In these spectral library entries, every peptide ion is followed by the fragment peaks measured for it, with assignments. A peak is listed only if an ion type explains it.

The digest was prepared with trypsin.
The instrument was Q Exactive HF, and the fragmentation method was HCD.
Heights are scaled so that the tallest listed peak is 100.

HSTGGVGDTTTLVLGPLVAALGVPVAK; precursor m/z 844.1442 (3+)
147.112 <12> (y1)
183.148 <25> (int(PL-CO))
197.128 <7> (int(VP))
201.123 <7> (y2-NH3)
211.144 <24> (int(PL))
218.150 <26> (y2)
268.165 <33> (int(LGP))
310.211 <11> (int(PLV))
367.233 <10> (int(VLGP))
381.250 <14> (int(LGPL))
414.271 <100> (y4)
498.722 <36> (b11-H2O^2)
513.336 <13> (y5)
539.260 <11> (b6)
555.267 <29> (b12-H2O^2)
564.271 <9> (b12^2)
570.358 <41> (y6)
613.807 <13> (b13^2)
683.443 <14> (y7)
711.310 <18> (b8)
754.480 <19> (y8)
825.515 <33> (y9)
924.592 <16> (y10)
996.442 <32> (b11-H2O)
1014.452 <22> (b11)
1109.528 <10> (b12-H2O)
1127.549 <39> (b12)
1134.735 <23> (y12)
1191.733 <37> (y13)
1226.607 <45> (b13)
1304.833 <10> (y14)
1339.685 <31> (b14)
1396.696 <33> (b15)
Confidence: very strong

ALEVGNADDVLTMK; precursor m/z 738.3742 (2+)
147.112 <8> (y1)
157.134 <100> (a2)
172.072 <6> (int(GN))
185.128 <79> (b2)
201.123 <21> (int(EV-CO))
229.118 <9> (int(EV))
243.134 <11> (int(LE))
278.154 <10> (y2)
314.171 <41> (b3)
379.202 <30> (y3)
492.287 <22> (y4)
591.355 <19> (y5)
706.381 <15> (y6)
821.409 <29> (y7)
892.442 <24> (y8)
1006.494 <19> (y9)
1063.507 <82> (y10)
1162.575 <27> (y11)
1273.613 <11> (y12-H2O)
Confidence: very strong

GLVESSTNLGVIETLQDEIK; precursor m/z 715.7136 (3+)
129.102 <21> (y1-H2O)
143.117 <67> (a2)
147.112 <32> (y1)
171.112 <61> (b2)
215.139 <17> (int(TL))
243.134 <26> (int(IE))
260.195 <15> (y2)
270.181 <32> (b3)
371.230 <28> (y3-H2O)
389.236 <17> (y3)
504.264 <30> (y4)
615.300 <23> (y5-NH3)
632.324 <56> (y5)
745.411 <42> (y6)
846.457 <100> (y7)
957.485 <46> (y8-H2O)
958.499 <47> (b10)
975.496 <96> (y8)
1088.588 <83> (y9)
1244.664 <26> (y11)
Confidence: very strong

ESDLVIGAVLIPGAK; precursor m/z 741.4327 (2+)
129.102 <2> (y1-H2O)
147.112 <2> (y1)
185.164 <3> (int(LV-CO))
199.071 <2> (b2-H2O)
201.123 <4> (y2-NH3)
213.159 <3> (int(LV))
217.082 <2> (b2)
218.149 <2> (y2)
226.118 <4> (int(PGA))
228.134 <6> (int(GAV))
229.118 <6> (int(DL))
242.149 <2> (int(IGA))
275.171 <3> (y3)
284.198 <2> (int(AVL))
314.098 <14> (b3-H2O)
316.150 <8> (int(SDL))
328.187 <4> (int(DLV))
332.108 <26> (b3)
341.218 <20> (int(VIGA))
354.214 <3> (y4-H2O)
372.224 <100> (y4)
415.219 <5> (int(SDLV))
417.197 <11> (a4)
427.182 <12> (b4-H2O)
445.193 <17> (b4)
485.308 <10> (y5)
516.268 <6> (a5)
526.252 <6> (b5-H2O)
544.260 <10> (b5)
598.392 <7> (y6)
639.330 <2> (b6-H2O)
697.458 <6> (y7)
768.496 <5> (y8)
825.520 <28> (y9)
938.604 <29> (y10)
1037.670 <5> (y11)
Confidence: very strong

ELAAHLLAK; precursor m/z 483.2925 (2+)
129.102 <36> (y1-H2O)
130.086 <23> (y1-NH3)
147.112 <42> (y1)
215.139 <100> (a2)
218.150 <17> (y2)
243.133 <20> (b2)
280.141 <18> (int(AAH))
291.192 <14> (y5^2)
296.159 <11> (b3-H2O)
326.712 <20> (y6^2)
331.234 <20> (y3)
362.231 <12> (y7^2)
393.225 <31> (int(LAAH))
444.315 <26> (y4)
474.290 <12> (precursor-H2O^2)
504.259 <47> (b5-H2O)
581.377 <19> (y5)
617.341 <33> (b6-H2O)
652.412 <25> (y6)
723.447 <57> (y7)
730.426 <16> (b7-H2O)
Confidence: very strong